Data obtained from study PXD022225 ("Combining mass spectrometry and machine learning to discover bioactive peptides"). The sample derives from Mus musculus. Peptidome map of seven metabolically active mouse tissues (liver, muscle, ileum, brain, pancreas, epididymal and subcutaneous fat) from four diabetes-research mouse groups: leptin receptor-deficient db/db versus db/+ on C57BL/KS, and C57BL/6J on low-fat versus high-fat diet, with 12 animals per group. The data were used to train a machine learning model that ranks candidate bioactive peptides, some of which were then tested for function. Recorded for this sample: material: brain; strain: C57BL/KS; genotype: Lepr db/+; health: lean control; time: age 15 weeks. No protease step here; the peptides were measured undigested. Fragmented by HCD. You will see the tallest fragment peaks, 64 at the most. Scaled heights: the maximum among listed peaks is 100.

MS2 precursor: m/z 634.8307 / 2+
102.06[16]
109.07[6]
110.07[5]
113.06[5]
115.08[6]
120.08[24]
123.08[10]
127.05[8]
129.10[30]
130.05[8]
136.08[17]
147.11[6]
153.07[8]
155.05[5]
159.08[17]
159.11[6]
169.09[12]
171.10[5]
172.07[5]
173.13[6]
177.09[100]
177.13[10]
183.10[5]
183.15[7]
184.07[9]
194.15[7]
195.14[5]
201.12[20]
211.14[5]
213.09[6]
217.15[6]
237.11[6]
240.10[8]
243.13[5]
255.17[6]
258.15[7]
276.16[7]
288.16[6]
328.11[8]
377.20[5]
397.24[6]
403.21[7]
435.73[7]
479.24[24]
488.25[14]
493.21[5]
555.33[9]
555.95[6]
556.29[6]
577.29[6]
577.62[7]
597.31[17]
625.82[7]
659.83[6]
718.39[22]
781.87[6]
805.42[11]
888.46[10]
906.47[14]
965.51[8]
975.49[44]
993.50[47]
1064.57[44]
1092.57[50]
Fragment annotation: 177.09 -> y2; 276.16 -> y3; 130.05 -> b1; 555.33 -> b5; 718.39 -> b6; 805.42 -> b7; 403.21 -> b7^2+; 906.47 -> b8; 993.50 -> b9; 1092.57 -> b10; 597.31 -> b11^2+; 258.15 -> y3-H2O; 1064.57 -> y10-H2O; 888.46 -> b8-H2O; 975.49 -> b9-H2O; 488.25 -> b9-H2O^2+; 102.06 -> a1; 159.08 -> a2; 965.51 -> a9; 625.82 -> precursor-H2O^2+; 173.13 -> internal-VT-CO; 201.12 -> internal-VT; 288.16 -> internal-TSV; 136.08 -> immonium Y
Peptide matches:
1. (+42.01)-SGLRVYSTSVTG [confident, 99%]
Calculated monoisotopic mass: 1267.6408 Da; Bond coverage: 8 of 11; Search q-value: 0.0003; Protein match: SH3 domain-binding glutamic acid-rich-like protein 3 (Sh3bgrl3, Q91VW3); Taxon: Mus musculus; Neutral mass: 1267.647 Da; Order not fixed by the main ion series: G2-V5